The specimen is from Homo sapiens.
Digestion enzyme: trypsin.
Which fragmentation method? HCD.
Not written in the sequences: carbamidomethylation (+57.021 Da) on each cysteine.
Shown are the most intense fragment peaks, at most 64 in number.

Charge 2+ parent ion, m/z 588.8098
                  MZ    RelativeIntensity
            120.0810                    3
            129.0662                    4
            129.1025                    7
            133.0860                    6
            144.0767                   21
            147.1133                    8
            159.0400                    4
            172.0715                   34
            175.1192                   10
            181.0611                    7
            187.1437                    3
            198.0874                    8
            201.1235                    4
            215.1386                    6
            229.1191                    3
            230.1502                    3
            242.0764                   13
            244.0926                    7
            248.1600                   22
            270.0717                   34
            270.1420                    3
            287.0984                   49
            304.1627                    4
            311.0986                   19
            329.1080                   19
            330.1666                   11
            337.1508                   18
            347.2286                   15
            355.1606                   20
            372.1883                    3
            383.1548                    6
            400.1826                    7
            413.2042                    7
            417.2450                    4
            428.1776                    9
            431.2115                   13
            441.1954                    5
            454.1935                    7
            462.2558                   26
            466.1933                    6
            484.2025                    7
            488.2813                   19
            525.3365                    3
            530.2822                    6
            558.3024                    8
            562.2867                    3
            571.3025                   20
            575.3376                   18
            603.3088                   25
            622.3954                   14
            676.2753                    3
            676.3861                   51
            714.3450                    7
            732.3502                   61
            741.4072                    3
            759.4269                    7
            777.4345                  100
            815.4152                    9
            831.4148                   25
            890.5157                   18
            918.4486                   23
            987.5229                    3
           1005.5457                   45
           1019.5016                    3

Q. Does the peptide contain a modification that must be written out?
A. Yes. On the peptide: carbamylation on the N-terminus.

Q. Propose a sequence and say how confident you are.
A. (carb)-QDLTTLDVTK, confident

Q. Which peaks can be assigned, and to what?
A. y1-H2O 129.1025 | a1 144.0767 | y1 147.1133 | b1 172.0715 | internal LT-CO 187.1437 | internal VT 201.1235 | internal LT 215.1386 | internal DL 229.1191 | y2-H2O 230.1502 | y2 248.1600 | b2-NH3 270.0717 | b2 287.0984 | internal DLT 330.1666 | y3 347.2286 | a3 372.1883 | b3-NH3 383.1548 | b3 400.1826 | internal DLTT 431.2115 | y4 462.2558 | b4-NH3 484.2025 | y5 575.3376 | y6 676.3861 | y7-H2O 759.4269 | y7 777.4345 | y8 890.5157 | y9 1005.5457

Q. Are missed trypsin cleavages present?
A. No, none.

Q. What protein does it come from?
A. Eukaryotic translation initiation factor 2 subunit 3B (EIF2S3B, Q2VIR3), residues 18 to 27; number of other genes with the same peptide: 1.